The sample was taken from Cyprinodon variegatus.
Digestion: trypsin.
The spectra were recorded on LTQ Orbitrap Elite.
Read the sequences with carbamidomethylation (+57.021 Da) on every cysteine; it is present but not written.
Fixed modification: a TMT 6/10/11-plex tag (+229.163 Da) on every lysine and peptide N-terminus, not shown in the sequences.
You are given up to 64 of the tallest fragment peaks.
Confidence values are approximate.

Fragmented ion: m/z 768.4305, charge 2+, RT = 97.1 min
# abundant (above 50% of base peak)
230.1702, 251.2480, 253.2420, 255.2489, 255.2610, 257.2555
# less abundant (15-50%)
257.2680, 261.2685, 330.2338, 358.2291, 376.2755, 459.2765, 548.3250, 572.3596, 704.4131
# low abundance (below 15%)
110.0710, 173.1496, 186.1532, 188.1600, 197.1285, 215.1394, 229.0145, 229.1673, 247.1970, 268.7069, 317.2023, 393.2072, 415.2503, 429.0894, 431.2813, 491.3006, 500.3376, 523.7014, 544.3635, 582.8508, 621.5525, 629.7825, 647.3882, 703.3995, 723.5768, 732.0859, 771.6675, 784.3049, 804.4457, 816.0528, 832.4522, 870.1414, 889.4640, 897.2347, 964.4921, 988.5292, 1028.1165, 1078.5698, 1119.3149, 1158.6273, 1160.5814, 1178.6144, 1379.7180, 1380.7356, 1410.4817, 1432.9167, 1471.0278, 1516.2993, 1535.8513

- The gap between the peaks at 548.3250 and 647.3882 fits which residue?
  Gap: 99.0632 | Match: valine (V) | Residue mass: 99.0684

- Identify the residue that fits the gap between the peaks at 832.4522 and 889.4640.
  The gap equals 57.0118 and corresponds to glycine (G), which has a residue mass of 57.0215.

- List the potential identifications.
  QTLMEGVGDK
Confidence: 99%

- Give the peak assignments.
  230.1702 whole tag
330.2338 a1
358.2291 b1
376.2755 y1
431.2813 a2
459.2765 b2
491.3006 y2
544.3635 a3
548.3250 y3
572.3596 b3
647.3882 y4
703.3995 b4
704.4131 y5
804.4457 a5
832.4522 b5
889.4640 b6
964.4921 y7
988.5292 b7
1160.5814 b9
1178.6144 y9
1535.8513 precursor

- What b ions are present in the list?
  b1, b2, b3, b4, b5, b6, b7 and b9.

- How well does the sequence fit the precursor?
  That is an error of +2.2 ppm, since the calculated m/z is 768.4288.

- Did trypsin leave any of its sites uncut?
  No.